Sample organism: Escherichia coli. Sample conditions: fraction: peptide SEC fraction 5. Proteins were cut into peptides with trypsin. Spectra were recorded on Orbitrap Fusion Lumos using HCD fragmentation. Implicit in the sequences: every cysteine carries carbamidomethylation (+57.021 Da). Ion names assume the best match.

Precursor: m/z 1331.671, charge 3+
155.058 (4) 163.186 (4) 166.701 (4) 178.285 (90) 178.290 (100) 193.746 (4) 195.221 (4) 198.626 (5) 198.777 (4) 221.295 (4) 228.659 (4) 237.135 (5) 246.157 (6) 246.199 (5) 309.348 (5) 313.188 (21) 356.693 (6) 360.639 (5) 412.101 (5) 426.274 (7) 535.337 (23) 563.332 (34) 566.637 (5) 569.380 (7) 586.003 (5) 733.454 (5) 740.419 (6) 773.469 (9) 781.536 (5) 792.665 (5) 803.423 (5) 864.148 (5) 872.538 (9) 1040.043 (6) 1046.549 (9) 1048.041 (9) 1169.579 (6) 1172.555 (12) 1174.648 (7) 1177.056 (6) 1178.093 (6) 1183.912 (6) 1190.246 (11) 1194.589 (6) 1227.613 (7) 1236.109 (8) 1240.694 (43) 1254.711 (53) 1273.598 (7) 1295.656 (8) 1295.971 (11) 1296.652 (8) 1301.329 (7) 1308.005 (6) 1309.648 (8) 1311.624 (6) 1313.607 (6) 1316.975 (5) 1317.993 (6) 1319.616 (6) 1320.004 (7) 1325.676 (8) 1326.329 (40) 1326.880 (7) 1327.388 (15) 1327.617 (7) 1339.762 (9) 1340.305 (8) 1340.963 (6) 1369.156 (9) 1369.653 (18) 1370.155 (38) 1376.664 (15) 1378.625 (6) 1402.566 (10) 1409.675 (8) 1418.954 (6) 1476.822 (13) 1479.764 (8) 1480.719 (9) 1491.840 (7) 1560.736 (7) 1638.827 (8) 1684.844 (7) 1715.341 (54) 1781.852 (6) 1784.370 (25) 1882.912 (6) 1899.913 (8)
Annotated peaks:
  246.157 y2
  313.188 b3
  426.274 b4
  535.337 a5
  563.332 b5
  773.469 b7
  872.538 b8
  1169.579 y21-H2O²⁺
  1174.648 b11
  1236.109 y22²⁺
  1240.694 y11
  1327.617 b24²⁺
  1339.762 y12
  1476.822 y13
  1784.370 y32²⁺
  1899.913 b17
Proposed peptide: AIQLHPLVCAAYNADFDGDQM[Oxidation]AVHVPLTLEAQLEAR (confidence 90%)
Modifications: oxidation on M21 | Elemental formula: C175H274N48O55S2 | Calculated mass: 3991.9561 Da | Intensity explained: 22% | Bonds covered: 12 of 35 | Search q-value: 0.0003 | From protein: DNA-directed RNA polymerase subunit beta' (rpoC, P0A8T8) | Protein positions: 446-481 | Taxon: Escherichia coli